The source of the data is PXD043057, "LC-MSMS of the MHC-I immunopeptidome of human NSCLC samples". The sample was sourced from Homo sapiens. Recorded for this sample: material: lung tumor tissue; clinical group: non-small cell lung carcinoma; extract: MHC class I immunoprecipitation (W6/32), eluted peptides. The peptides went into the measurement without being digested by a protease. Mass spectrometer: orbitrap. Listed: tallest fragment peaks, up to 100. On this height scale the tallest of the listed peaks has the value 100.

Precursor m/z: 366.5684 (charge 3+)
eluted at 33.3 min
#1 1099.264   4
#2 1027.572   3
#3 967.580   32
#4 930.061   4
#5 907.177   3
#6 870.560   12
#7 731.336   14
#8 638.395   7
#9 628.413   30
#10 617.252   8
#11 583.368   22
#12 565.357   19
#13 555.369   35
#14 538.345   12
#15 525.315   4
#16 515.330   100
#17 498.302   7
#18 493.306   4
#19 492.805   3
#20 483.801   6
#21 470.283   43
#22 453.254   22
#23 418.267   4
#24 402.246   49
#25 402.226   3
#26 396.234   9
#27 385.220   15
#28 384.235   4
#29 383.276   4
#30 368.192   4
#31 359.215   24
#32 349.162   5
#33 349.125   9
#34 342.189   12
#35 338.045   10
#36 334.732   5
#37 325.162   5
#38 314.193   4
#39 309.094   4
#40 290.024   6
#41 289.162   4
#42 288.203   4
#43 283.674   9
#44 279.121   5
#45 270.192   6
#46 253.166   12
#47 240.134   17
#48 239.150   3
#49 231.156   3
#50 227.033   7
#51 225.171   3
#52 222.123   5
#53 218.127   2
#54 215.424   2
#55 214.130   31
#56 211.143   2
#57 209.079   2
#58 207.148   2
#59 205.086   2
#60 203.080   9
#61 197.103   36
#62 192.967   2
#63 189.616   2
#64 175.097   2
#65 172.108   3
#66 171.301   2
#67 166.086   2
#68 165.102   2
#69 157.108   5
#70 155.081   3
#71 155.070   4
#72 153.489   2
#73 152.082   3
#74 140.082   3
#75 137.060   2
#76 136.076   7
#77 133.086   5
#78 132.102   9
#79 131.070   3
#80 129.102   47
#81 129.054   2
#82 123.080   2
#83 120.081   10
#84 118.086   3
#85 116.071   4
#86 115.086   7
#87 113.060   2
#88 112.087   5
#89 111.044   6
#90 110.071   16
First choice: GRQKLLRNL
Conf.: 98%
Other candidates: none
Theoretical neutral mass: 1096.6829 Da
Protein: Death effector domain-containing protein (DEDD, O75618)
Stretches of unproven order: G1-R2, R7-N8
What each peak is:
imm R-NH3 112.087
y1 132.102
b2-NH3 197.103
b2 214.130
internal LR 270.192
b5-NH3(2+) 283.674
a3 314.193
b3-NH3 325.162
b3 342.189
internal LLR 383.276
y3-H2O 384.235
y3-NH3 385.220
y3 402.246
b7-NH3(2+) 418.267
b4-NH3 453.254
b4 470.283
b8(2+) 483.801
y4-NH3 498.302
y4 515.330
a5 555.369
b5-H2O 565.357
b5 583.368
y5 628.413